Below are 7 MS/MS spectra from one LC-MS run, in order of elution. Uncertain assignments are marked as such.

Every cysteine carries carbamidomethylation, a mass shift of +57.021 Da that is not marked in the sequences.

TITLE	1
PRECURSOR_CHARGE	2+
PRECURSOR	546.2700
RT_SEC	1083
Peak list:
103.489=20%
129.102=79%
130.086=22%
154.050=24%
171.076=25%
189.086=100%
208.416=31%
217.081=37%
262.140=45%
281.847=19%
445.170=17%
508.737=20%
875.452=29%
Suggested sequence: SENNSGIKDK - likely
Fragment assignments:
129.10	y1-H2O
130.09	y1-NH3
189.09	a2
217.08	b2
262.14	y2
445.17	b4
875.45	y8

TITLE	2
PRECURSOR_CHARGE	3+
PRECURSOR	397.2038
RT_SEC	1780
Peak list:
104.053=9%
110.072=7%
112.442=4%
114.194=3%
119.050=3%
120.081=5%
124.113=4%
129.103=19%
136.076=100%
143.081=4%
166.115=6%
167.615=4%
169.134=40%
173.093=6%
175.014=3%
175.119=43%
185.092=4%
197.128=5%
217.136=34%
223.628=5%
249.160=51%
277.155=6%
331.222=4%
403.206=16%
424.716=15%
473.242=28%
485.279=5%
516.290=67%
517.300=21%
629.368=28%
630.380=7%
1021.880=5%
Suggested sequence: IMPSSLDDRR - likely
Fragment assignments:
104.05	immonium M
166.12	y2++
175.12	y1
217.14	a2
223.63	y3++
331.22	y2
424.72	y7++
473.24	y8++

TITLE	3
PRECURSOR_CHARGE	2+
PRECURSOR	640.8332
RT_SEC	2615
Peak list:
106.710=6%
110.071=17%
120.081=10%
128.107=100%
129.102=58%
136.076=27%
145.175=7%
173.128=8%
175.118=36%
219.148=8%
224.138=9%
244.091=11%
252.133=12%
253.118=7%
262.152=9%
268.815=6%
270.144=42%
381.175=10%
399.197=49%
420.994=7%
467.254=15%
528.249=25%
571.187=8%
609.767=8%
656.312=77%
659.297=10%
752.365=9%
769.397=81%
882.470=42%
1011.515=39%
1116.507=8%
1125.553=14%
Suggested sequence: not identified

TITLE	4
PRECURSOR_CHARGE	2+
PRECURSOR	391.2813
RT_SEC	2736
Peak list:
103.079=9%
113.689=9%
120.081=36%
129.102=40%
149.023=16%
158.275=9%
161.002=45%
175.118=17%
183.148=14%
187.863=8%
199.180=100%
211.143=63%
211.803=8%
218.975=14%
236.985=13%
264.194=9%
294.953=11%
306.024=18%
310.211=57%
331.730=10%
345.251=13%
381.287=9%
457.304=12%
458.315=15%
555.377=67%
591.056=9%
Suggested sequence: none found

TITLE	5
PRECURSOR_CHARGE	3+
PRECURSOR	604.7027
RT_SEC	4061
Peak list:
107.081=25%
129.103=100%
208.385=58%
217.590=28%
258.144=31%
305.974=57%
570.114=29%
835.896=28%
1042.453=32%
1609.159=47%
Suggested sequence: KELGSALLSLLGDLKVR - toss-up
Fragment assignments:
258.14	b2

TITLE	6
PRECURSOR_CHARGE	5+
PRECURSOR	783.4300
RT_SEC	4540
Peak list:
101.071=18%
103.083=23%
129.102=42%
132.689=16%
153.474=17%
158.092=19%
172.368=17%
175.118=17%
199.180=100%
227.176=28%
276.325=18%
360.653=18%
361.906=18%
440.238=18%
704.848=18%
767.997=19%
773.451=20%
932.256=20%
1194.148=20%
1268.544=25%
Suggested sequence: no confident match

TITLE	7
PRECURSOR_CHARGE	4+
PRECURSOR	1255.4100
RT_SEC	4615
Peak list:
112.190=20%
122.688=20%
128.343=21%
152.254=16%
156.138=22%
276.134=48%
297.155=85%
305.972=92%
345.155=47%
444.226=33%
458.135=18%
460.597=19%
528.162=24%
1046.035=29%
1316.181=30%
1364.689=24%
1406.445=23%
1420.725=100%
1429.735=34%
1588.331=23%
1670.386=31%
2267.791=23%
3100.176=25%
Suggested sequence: none found

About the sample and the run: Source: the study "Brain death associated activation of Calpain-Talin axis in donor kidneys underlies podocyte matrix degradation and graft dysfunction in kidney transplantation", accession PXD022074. The sample material stems from Homo sapiens. Recorded for this sample: run type: fraction series; material: kidney cortex biopsy, pooled; fraction: gel slice 05. Proteins were proteolysed with trypsin. The instrument was Q Exactive HF.